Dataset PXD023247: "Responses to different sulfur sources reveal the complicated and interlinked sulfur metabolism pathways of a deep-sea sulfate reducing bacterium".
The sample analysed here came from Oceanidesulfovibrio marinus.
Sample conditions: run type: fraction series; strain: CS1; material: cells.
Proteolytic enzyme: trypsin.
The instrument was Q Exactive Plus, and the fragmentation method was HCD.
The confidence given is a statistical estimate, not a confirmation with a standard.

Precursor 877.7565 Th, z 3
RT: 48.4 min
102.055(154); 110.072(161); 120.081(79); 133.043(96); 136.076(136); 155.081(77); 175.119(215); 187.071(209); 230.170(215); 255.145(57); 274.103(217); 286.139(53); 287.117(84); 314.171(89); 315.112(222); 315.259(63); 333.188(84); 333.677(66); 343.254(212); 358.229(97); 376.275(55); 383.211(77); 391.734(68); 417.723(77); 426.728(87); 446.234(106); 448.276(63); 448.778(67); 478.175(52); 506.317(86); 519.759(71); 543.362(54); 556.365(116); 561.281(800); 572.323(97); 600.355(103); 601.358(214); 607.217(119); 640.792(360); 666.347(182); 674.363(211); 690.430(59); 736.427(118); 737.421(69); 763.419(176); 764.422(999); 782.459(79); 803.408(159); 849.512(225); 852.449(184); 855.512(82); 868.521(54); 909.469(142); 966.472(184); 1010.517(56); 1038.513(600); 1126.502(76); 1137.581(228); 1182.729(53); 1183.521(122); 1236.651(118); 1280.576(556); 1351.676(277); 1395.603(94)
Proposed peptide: [+229.1629]-LYC[+57.0215]VSGEVVDPGC[+57.0215]YELPMGTR (confidence 99%)
Modifications: a TMT 6/10/11-plex tag on the N-terminus, carbamidomethylation on C3 and carbamidomethylation on C13 | Elemental formula: C111[13C]4H180N27[15N]O36S3 | Intensity explained: 64% | Bonds covered: 17 of 20 | Protein: NADH-quinone oxidoreductase subunit F (DQK91_11055, A0A6P1ZG62) | Residues: 241-261 | Taxon: Oceanidesulfovibrio marinus | Observed mass: 2630.248 Da | Residues whose order the peaks leave open: V4-S5, P17-M18, G19-T20
Marked peaks: 102.055: immonium E; 133.043: immonium C(cam); 136.076: immonium Y; 155.081: int PG; 175.119: y1; 187.071: int GE; 230.170: intact tag; 274.103: int SGE; 286.139: int GEV; 314.171: int VVD; 315.112: int PGC[+57.0215]; 315.259: a1; 333.188: y3; 343.254: b1; 478.175: int PGC[+57.0215]Y; 506.317: b2; 561.281: y5; 607.217: int PGC[+57.0215]YE; 640.792: y11²⁺; 666.347: b3; 674.363: y6; 803.408: y7; 852.449: b5; 909.469: b6; 966.472: y8; 1010.517: a7; 1038.513: b7; 1126.502: y9; 1137.581: b8; 1183.521: y10; 1236.651: b9; 1280.576: y11; 1351.676: b10; 1395.603: y12
Probably mixed in: [+229.1629]-LVNPELAVFC[+57.0215]HSGDGC[+57.0215]NYGEGGNHFLAALR, 4+, precursor 876.68. Ions: 543.362: y5; 556.365: b3; 690.430: y6; 782.459: b5